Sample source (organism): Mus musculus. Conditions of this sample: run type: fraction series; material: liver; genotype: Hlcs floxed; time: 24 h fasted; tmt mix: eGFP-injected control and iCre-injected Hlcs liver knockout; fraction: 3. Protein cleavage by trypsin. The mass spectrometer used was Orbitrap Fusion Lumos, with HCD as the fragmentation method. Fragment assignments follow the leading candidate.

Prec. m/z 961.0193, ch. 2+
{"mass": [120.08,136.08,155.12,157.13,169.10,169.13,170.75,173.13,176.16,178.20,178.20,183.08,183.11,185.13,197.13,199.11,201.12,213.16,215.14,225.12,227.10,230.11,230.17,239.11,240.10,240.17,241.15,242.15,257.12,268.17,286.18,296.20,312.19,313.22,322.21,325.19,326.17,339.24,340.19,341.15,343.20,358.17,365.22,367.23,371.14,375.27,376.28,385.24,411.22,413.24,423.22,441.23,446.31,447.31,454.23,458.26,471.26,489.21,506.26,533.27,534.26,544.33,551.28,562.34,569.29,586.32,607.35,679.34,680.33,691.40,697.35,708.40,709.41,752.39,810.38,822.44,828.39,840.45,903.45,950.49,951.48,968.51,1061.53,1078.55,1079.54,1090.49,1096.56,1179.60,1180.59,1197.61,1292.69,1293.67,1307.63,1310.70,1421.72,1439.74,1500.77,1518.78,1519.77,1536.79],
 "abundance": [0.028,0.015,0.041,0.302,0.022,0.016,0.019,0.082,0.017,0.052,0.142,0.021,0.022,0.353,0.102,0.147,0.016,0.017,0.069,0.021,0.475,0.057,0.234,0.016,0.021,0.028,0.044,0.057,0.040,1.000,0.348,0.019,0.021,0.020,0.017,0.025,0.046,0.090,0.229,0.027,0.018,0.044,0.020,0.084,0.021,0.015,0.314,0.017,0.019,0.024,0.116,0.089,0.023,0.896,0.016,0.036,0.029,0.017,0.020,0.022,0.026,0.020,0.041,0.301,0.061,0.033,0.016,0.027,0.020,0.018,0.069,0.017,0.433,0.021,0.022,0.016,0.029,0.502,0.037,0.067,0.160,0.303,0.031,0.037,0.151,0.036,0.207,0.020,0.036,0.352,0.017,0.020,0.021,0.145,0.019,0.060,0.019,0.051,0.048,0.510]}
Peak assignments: 376.28 (y1 +K[TMT6plex]), 447.31 (y2 +A), 562.34 (y3 +D), 709.41 (y4 +F), 840.45 (y5 +M), 968.51 (y6 +Q), 1096.56 (y7 +Q), 1197.61 (y8 +T), 1310.70 (y9 +L), 1439.74 (y10 +E), 1536.79 (y11 +P), 185.13 (b2 +AL), 286.18 (b3 +T), 385.24 (b4 +V), 544.33 (y3-H2O), 691.40 (y4-H2O), 822.44 (y5-H2O), 950.49 (y6-H2O), 951.48 (y6-NH3), 1078.55 (y7-H2O), 1079.54 (y7-NH3), 1179.60 (y8-H2O), 1180.59 (y8-NH3), 1292.69 (y9-H2O), 1293.67 (y9-NH3), 1421.72 (y10-H2O), 1518.78 (y11-H2O), 1519.77 (y11-NH3), 268.17 (b3-H2O), 367.23 (b4-H2O), 157.13 (a2), 169.13 (VP-CO internal), 173.13 (TV-CO internal), 183.11 (TV-H2O internal), 197.13 (VP internal), 199.11 (PE-CO internal), 201.12 (TV internal), 215.14 (LT internal), 227.10 (PE internal), 230.11 (TQ internal), 257.12 (QQ internal), 325.19 (LTQ-H2O internal), 326.17 (VPE internal), 340.19 (PEL internal), 343.20 (LTQ internal), 358.17 (TQQ internal), 441.23 (PELT internal), 471.26 (LTQQ internal), 489.21 (TQQM internal), 569.29 (PELTQ internal), 697.35 (PELTQQ internal), 120.08 (immonium F), 230.17 (tag ion)
Candidate: ALTVPELTQQMFDAK[TMT6plex]
ID confidence: near certain
PTMs: a TMT 6/10/11-plex tag on K15
Intensity explained: 86%
Residues whose order the peaks leave open: A1-L2